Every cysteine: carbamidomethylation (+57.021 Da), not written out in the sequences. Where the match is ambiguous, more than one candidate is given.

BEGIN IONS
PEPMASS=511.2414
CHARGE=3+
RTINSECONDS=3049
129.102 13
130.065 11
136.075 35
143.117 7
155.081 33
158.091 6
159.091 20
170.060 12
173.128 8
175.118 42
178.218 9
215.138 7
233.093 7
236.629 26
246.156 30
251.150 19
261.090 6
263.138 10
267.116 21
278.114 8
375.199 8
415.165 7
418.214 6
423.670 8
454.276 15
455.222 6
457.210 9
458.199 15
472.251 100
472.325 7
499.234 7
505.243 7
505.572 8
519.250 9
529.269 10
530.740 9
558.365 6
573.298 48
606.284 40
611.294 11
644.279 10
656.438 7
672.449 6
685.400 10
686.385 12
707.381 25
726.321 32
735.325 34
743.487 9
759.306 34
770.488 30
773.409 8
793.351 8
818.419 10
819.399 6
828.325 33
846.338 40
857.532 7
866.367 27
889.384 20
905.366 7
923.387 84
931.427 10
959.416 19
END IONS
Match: DRGEWDSLTPEAR, secure, 99%
Precursor mass error: -2.6 ppm
Bonds covered: 9 of 12
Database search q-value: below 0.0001
Protein: Ubiquitin conjugation factor E4 A (UBE4A, Q14139)
Residues: 817-829
Organism: Homo sapiens
Annotation: y1-17 (158.091), W immonium (159.091), y1 (175.118), internal LT (215.138), y4^2 (236.629), y2 (246.156), y3 (375.199), b7^2 (423.670), y4-17 (455.222), b4 (458.199), y4 (472.251), precursor-18^3 (505.243), precursor-17^3 (505.572), b9^2 (530.740), y5 (573.298), b5 (644.279), y6 (686.385), b6 (759.306), y7 (773.409), b7-18 (828.325), b7 (846.338), a8 (931.427), b8 (959.416)

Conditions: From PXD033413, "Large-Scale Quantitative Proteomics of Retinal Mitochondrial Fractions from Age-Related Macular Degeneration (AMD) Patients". Origin (species): Homo sapiens. Conditions of this sample: material: retinal pigment epithelium, organelle-enriched fraction; clinical group: early AMD (Minnesota Grading System stage 2). The sample was digested using trypsin. Note that the instrument was Orbitrap Fusion Lumos.